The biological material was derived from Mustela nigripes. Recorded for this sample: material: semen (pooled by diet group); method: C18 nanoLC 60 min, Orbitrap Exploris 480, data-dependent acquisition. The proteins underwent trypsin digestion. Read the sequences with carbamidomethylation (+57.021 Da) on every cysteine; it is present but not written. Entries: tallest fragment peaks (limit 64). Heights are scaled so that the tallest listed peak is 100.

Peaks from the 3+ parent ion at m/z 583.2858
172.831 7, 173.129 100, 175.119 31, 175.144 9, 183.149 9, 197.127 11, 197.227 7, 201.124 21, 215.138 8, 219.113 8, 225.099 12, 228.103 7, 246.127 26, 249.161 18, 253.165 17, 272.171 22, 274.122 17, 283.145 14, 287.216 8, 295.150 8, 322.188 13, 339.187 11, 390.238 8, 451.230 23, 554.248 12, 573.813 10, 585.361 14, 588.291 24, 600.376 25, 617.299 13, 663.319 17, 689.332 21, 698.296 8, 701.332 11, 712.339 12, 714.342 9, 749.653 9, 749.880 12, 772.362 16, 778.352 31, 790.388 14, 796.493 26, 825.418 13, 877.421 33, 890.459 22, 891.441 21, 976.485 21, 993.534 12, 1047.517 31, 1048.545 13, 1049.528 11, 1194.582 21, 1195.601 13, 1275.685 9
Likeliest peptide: SLESHFAVSTTHEFR (99%)
Precursor error: +1.7 ppm
Protein: Zonadhesin (ZAN, A0A8U0UYF9)
Location: 1925-1939
Precursor neutral mass: 1746.836 Da
Order not fixed by the main ion series: S1-L2, E3-H5
Matched peaks: 173.129 is a2, 877.421 is y7, 175.119 is y1, 1047.517 is y9, 778.352 is b14-H2O²⁺, 588.291 is y4, 451.230 is y3, 689.332 is y5, 976.485 is y8, 201.124 is b2, 1194.582 is y10, 772.362 is b7, 790.388 is y6, 322.188 is y2, 554.248 is b5, 225.099 is internal SH, 701.332 is b6, 219.113 is internal FA